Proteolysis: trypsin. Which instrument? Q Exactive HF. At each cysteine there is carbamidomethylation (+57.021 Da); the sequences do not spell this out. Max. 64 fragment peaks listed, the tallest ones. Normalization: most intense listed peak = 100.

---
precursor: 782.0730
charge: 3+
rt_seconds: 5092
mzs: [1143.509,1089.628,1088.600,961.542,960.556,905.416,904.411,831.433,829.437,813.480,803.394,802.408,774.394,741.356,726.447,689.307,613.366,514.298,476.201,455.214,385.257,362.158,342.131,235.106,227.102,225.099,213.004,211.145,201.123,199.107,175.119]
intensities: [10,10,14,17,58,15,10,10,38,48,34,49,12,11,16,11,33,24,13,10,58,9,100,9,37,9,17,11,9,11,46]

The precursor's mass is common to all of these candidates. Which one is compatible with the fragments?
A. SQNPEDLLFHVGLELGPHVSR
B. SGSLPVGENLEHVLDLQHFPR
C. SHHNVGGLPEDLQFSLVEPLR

Option C. Counting the matched b and y ions gives 1 for A, 2 for B and 14 for C.

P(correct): 99%
Assigned peaks:
y1: 175.12
internal PE-CO: 199.11
internal SL: 201.12
internal LP: 211.15
b2: 225.10
internal PE: 227.10
internal FS: 235.11
internal PED: 342.13
b3: 362.16
y3: 385.26
internal LPED: 455.21
b4: 476.20
y4: 514.30
y5: 613.37
b7: 689.31
y6: 726.45
b8: 802.41
y7: 813.48
y8: 960.56
y9: 1088.60
b11: 1143.51